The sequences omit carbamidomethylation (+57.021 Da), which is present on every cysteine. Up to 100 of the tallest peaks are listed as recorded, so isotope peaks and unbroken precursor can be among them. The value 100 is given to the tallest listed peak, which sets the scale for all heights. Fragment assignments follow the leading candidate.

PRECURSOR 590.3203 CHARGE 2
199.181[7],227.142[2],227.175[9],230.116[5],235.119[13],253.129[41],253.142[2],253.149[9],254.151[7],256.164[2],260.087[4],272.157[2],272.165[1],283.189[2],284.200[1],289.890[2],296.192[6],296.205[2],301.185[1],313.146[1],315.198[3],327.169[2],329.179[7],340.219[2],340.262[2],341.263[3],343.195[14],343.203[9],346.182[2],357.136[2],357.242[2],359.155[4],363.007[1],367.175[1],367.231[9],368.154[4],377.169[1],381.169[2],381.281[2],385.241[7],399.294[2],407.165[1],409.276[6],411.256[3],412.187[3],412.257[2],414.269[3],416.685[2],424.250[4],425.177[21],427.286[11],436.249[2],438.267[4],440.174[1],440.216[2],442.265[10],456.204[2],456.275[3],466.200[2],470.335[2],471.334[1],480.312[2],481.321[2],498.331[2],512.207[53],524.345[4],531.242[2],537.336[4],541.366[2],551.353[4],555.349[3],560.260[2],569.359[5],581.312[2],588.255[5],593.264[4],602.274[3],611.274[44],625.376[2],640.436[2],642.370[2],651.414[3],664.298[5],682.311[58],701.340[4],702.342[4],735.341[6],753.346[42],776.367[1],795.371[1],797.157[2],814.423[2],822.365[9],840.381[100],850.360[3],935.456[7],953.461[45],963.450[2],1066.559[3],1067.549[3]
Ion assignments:
ion	m/z
y2 +PH	253.129
y3 +D	368.154
y4 +G	425.177
y5 +S	512.207
y6 +V	611.274
y7 +A	682.311
y8 +A	753.346
y9 +S	840.381
y10 +L	953.461
y11 +L	1066.559
b2 +LL	227.175
b3 +L	340.262
b4 +S	427.286
b5 +A	498.331
b6 +A	569.359
y2-H2O	235.119
y4-H2O	407.165
y6-H2O	593.264
y7-H2O	664.298
y8-H2O	735.341
y9-H2O	822.365
y10-H2O	935.456
b4-H2O	409.276
b5-H2O	480.312
b6-H2O	551.353
a2	199.181
a4	399.294
a6	541.366
precursor-H2O(2+)	581.312
int(SGD)	260.087
int(LSA)	272.157
int(SAAV)	329.179
int(LSAA)	343.195
int(SGDP)	357.136
int(VSGD)	359.155
int(LLSA)	385.241
Proposed sequence: LLLSAAVSGDPH 0.99
Modified residues: none | Calculated mass: 1178.6295 Da | Error: -3.0 ppm | Explained intensity: 75% | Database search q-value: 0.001 | Order taken from the database: P11-H12

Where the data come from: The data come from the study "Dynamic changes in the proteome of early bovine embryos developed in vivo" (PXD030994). Sample source (organism): Bos taurus. Sample conditions: strain: Holstein (donor dams); material: pooled embryos; setting: developed in vivo; time: blastocyst. Proteolysis was carried out with trypsin. Data were collected on timsTOF Pro.